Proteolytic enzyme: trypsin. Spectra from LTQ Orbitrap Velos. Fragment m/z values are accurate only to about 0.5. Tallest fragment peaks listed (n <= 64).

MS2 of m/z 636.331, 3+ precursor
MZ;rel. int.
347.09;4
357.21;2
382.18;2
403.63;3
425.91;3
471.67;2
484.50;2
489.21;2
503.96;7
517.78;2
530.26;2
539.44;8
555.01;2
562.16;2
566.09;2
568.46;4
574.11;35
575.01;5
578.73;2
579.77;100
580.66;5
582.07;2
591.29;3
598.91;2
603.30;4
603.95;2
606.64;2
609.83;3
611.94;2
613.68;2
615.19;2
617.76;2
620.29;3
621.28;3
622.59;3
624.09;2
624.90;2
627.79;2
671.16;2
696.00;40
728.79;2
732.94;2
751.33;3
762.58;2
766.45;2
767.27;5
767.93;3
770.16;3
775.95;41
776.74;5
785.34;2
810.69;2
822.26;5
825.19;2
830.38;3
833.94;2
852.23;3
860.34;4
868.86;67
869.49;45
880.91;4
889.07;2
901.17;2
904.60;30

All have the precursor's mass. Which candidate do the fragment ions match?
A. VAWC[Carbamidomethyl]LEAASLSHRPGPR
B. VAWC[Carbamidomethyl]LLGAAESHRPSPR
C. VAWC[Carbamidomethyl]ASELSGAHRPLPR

Chosen: A (VAWC[Carbamidomethyl]LEAASLSHRPGPR).

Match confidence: 99%
Fragment annotation: {"y9^2+": 503.96, "y10^2+": 539.44, "y13^2+": 696.00, "y14^2+": 775.95, "y15^2+": 868.86, "y15^3+": 579.77, "y16^2+": 904.60, "b7": 830.38}